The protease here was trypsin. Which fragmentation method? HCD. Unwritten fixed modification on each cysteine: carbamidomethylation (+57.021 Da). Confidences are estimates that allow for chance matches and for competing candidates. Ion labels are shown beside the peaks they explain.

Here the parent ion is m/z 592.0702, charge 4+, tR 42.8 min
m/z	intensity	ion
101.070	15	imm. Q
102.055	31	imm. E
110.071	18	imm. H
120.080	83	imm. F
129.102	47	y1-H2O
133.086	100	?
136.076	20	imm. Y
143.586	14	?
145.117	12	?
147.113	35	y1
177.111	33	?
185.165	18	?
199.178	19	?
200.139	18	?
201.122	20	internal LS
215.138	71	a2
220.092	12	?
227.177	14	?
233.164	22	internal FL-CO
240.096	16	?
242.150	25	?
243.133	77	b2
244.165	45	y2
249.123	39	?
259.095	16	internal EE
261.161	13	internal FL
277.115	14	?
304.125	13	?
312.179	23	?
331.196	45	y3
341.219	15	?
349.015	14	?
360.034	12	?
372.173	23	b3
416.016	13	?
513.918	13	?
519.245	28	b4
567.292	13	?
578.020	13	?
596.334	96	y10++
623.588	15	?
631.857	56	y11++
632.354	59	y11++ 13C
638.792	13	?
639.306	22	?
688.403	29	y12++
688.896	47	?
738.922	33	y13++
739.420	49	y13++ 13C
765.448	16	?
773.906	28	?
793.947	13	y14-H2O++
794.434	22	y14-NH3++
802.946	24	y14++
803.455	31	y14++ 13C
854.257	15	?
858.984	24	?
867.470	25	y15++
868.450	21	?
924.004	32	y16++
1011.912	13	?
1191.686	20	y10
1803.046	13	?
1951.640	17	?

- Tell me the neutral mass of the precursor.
  Applying (m/z − 1.00728) × 4 yields 2364.252 Da.

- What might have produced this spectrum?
  IEEFLEQTLAPPRYPHLSPK (confident, 99%)

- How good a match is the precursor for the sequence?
  The m/z calculates to 592.0692, so the error is +1.7 ppm.